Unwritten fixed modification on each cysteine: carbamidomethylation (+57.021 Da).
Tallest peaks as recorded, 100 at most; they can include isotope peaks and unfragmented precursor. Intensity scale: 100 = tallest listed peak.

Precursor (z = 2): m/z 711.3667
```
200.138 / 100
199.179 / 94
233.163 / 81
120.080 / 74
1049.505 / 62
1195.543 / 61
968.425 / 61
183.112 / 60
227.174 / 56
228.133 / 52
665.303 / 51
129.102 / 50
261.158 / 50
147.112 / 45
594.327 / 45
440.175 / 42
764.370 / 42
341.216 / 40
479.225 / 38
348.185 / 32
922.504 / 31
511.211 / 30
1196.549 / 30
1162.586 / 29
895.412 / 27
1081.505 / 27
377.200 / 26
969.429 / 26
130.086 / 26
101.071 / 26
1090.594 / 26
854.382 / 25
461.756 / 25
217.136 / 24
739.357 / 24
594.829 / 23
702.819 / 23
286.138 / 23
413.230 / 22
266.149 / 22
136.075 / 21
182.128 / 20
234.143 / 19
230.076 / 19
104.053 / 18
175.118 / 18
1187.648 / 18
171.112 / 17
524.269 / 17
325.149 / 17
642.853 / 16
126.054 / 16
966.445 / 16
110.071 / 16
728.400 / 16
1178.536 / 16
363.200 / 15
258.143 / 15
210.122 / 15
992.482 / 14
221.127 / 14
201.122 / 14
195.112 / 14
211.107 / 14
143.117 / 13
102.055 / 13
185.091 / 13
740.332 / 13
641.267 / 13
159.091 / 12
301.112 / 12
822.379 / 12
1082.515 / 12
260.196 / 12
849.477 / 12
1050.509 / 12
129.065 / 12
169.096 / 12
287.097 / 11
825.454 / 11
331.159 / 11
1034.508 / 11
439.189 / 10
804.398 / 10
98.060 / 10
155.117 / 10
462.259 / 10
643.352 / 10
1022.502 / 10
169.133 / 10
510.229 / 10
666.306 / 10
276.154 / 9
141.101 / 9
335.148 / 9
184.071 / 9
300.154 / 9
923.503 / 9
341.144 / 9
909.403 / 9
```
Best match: ILNLNDNTFTEK
Match probability: 99%
Next best: none close
Elemental formula: C62H100N16O22
Calculated mass: 1420.7198 Da
Share of listed intensity explained: 30%
Taxon: Sparus aurata
Measured neutral mass: 1420.719 Da
Labelled peaks: 147.112 is y1, 276.154 is y2, 377.200 is y3, 524.269 is y4, 739.357 is y6, 854.382 is y7, 968.425 is y8, 1081.505 is y9, 1195.543 is y10, 227.174 is b2, 341.216 is b3, 129.102 is y1-H2O, 130.086 is y1-NH3, 258.143 is y2-H2O, 199.179 is a2, 102.055 is immonium E, 120.080 is immonium F, 969.429 is y8 13C, 1082.515 is y9 13C, 1196.549 is y10 13C

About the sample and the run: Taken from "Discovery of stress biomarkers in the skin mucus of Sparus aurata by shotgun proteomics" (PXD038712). The specimen is from Sparus aurata. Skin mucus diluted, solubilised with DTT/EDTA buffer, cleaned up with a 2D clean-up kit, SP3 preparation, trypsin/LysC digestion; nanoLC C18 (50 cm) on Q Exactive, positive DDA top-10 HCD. Recorded for this sample: material: skin mucus; treatment: repeated net-handling. The peptides result from digestion with trypsin. The measurements were made on Q Exactive.